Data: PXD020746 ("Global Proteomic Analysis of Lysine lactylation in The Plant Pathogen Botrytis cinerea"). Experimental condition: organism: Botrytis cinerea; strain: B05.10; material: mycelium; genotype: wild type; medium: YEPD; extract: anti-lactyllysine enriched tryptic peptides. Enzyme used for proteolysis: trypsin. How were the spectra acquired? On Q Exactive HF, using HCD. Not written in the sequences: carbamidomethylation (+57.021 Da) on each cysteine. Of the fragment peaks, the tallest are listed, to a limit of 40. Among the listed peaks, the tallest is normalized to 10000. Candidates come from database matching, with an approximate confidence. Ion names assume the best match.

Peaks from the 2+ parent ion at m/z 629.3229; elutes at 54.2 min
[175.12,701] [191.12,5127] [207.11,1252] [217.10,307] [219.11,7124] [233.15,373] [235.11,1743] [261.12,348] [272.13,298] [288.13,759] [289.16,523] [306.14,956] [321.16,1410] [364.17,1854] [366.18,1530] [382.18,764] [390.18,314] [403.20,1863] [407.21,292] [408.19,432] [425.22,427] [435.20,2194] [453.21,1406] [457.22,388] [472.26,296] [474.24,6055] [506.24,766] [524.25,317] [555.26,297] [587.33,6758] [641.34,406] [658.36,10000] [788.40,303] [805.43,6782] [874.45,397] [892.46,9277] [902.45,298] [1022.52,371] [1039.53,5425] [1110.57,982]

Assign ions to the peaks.
658.36 [y6], 892.46 [y8], 219.11 [b2], 805.43 [y7], 587.33 [y5], 474.24 [y4], 1039.53 [y9], 191.12 [a2], 435.20 [b4-H2O], 403.20 [y3], 364.17 [internal FSF-H2O], 235.11 [internal FS], 366.18 [b3], 453.21 [b4], 207.11 [internal FS-CO], 1110.57 [y10], 306.14 [internal AFS], 382.18 [internal FSF], 288.13 [internal AFS-H2O], 175.12 [y1], 289.16 [y2], 425.22 [a4], 641.34 [y6-NH3], 874.45 [y8-H2O], 457.22 [y4-NH3], 217.10 [internal FS-H2O], 788.40 [y7-NH3], 272.13 [y2-NH3]

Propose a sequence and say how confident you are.
FAFSFALANNR 99%

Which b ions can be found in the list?
b2, b3 and b4.

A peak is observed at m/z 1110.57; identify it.
That's y10 at m/z 1110.57, in other words the last 10 residues (AFSFALANNR), charge 1+.

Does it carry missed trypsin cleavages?
Count: 0.

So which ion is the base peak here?
Assignment for m/z 658.36: y6, i.e. the last 6 residues (ALANNR), charge 1+.